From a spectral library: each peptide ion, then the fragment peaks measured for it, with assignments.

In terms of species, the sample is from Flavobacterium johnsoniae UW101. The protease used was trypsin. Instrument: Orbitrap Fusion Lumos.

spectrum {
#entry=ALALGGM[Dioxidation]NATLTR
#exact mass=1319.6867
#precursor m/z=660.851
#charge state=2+
136.076, 0.15
157.133, 0.24 a2
175.119, 0.05 y1
185.128, 0.36 b2
211.144, 0.03
221.092, 0.02
242.150, 0.03 internal ALG
244.093, 0.03
256.166, 0.33 b3
276.167, 0.04 y2
313.187, 0.03
338.183, 0.04
341.254, 0.02
373.208, 0.02
389.251, 0.03 y3
433.215, 0.05
490.299, 0.08 y4
533.273, 0.04 y10++
546.297, 0.03
561.337, 0.04 y5
572.773, 0.04
617.301, 0.03
633.331, 0.05
646.325, 0.02 b7
675.378, 0.06 y6
718.341, 0.03
730.385, 0.02
734.381, 0.03
773.390, 0.02
791.401, 0.11
817.403, 0.02
838.409, 0.04 y7
895.429, 0.19 y8
934.443, 0.02 y9-H2O
935.427, 0.02 y9-NH3
936.432, 0.03
943.497, 0.04
952.451, 1.00 y9
1065.534, 0.26 y10
1136.571, 0.18 y11
}
Assignment confidence: probable, 90%